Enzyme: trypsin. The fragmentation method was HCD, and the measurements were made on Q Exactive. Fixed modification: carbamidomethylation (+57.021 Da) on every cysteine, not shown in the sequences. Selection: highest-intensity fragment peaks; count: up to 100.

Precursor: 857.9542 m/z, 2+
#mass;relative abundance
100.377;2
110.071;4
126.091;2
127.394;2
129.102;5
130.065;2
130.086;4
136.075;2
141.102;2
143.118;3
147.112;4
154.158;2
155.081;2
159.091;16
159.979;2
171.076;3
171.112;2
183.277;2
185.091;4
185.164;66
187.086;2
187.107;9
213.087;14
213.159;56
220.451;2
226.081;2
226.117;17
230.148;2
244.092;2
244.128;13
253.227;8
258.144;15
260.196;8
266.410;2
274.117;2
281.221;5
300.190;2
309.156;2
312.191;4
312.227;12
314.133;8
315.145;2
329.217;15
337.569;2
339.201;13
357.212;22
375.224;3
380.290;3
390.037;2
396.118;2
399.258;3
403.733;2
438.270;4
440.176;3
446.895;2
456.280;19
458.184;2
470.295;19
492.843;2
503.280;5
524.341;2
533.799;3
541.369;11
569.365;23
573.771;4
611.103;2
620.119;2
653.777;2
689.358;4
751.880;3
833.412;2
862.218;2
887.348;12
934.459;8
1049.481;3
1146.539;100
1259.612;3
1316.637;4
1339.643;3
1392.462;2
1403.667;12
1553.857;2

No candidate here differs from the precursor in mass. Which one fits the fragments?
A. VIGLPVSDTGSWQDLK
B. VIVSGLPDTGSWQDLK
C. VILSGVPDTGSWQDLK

Candidate B: VIVSGLPDTGSWQDLK.

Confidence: very strong, 99%
Peak assignments: 129.10 = y1-H2O; 130.09 = y1-NH3; 143.12 = internal GL-CO; 147.11 = y1; 159.09 = imm W; 171.11 = internal GL; 185.09 = internal PD-CO; 185.16 = a2; 187.11 = internal VS; 213.09 = internal PD; 213.16 = b2; 226.12 = internal VSG-H2O; 244.09 = internal QD; 244.13 = internal VSG; 258.14 = internal SGL; 260.20 = y2; 274.12 = internal SW; 300.19 = internal IVS; 312.23 = b3; 314.13 = internal PDT; 315.15 = internal WQ; 357.21 = y3-H2O; 375.22 = y3; 399.26 = b4; 438.27 = b5-H2O; 456.28 = b5; 458.18 = internal PDTGS; 503.28 = y4; 541.37 = a6; 569.37 = b6; 573.77 = y10++; 689.36 = y5; 751.88 = y14++; 833.41 = y7; 934.46 = y8; 1049.48 = y9; 1146.54 = y10; 1259.61 = y11; 1316.64 = y12; 1403.67 = y13